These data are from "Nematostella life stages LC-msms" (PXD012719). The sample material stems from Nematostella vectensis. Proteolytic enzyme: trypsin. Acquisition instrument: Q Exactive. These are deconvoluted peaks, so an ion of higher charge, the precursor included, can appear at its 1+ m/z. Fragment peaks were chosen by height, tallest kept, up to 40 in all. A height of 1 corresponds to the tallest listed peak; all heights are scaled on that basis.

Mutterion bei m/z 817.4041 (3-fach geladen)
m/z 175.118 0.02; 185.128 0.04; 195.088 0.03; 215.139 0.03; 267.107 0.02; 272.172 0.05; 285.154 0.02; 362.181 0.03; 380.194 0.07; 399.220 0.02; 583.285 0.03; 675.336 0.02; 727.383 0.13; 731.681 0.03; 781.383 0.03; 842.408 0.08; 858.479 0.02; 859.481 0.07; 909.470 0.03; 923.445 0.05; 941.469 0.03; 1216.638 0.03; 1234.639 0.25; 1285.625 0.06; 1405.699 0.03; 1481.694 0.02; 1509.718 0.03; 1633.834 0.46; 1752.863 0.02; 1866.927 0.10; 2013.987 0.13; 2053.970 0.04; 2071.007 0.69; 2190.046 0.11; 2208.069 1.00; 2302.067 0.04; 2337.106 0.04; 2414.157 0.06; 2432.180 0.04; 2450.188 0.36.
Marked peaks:
* 175.118 = y1
* 272.172 = y2
* 727.383 = y6
* 842.408 = y7
* 941.469 = y8
* 1285.625 = y11
* 1752.863 = y15
* 1866.927 = y16
* 2013.987 = y17
* 2071.007 = y18
* 2208.069 = y19
* 2337.106 = y20
* 380.194 = b3
* 583.285 = b10 2+
* 1509.718 = b13
* 2053.970 = y18-NH3
* 2190.046 = y19-H2O
* 362.181 = b3-H2O
* 215.139 = a2
* 2450.188 = prec
* 195.088 = internal-HG
* 267.107 = internal-EH
Candidate peptides: {"IEHGFNVRPDLC[Carbamidomethyl]AVDNQVNPR": "99%"}
PTMs: carbamidomethylation on C12 | Molecular formula: C104H164N34O33S | Explained intensity: 71% | Bonds covered: 12 of 20 | Source protein: 2-amino-3-carboxymuconate-6-semialdehyde decarboxylase (NEMVEDRAFT_v1g126268, A7SPM0) | Residues: 239-259 | Observed mass: 2449.190 Da